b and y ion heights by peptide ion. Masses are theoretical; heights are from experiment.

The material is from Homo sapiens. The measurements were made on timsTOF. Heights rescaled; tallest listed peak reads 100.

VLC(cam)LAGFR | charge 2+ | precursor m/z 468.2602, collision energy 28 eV
373.190, 20% (b3)
379.209, 49% (y3)
450.246, 38% (y4)
563.330, 33% (y5)
723.361, 100% (y6)
836.445, 37% (y7)

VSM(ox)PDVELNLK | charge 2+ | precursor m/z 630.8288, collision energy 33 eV
334.143, 47% (b3)
374.240, 58% (y3)
487.324, 47% (y4)
546.223, 56% (b5)
616.366, 78% (y5)
715.435, 29% (y6)
774.334, 34% (b7)
830.462, 31% (y7)
887.418, 46% (b8)
927.515, 100% (y8)
1074.550, 23% (y9)
1161.582, 23% (y10)

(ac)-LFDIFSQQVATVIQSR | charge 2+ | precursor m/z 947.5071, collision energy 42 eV
262.151, 90% (y2)
390.210, 35% (y3)
418.197, 64% (b3)
503.294, 100% (y4)
531.281, 60% (b4)
602.362, 95% (y5)
678.350, 68% (b5)
703.410, 83% (y6)
774.447, 36% (y7)
1001.574, 60% (y9)
1021.499, 59% (b8)
1120.567, 28% (b9)
1191.604, 35% (b10)
1216.664, 48% (y11)

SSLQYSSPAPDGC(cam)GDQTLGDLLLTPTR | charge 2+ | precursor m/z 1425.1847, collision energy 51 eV
373.219, 100% (y3)
474.267, 45% (y4)
579.277, 92% (b5)
666.309, 98% (b6)
753.341, 50% (b7)
850.394, 57% (b8)
921.431, 86% (b9)
985.568, 55% (y9)

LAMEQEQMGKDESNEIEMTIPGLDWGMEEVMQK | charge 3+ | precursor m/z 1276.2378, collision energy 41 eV
634.323, 47% (y5)
702.313, 25% (b6)
763.365, 33% (y6)
951.427, 28% (y8)
981.925, 43% (b17²⁺)
1047.445, 45% (b18²⁺)
1097.969, 73% (b19²⁺)
1146.528, 49% (b10)
1154.511, 100% (b20²⁺)
1519.692, 64% (y13)

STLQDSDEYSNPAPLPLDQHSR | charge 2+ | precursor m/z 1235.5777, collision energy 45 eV
852.432, 62% (y7)
1039.422, 51% (b9)
1062.569, 30% (y9)
1126.453, 100% (b10)
1230.659, 97% (y11)
1344.702, 74% (y12)

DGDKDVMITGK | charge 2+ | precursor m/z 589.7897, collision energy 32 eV
288.083, 62% (b3)
305.182, 100% (y3)
416.178, 51% (b4)
418.266, 55% (y4)
531.205, 34% (b5)
549.307, 31% (y5)
630.273, 46% (b6)
648.375, 36% (y6)
761.313, 38% (b7)
763.402, 29% (y7)
874.398, 41% (b8)
891.497, 43% (y8)
975.445, 25% (b9)
1006.524, 33% (y9)
1063.545, 23% (y10)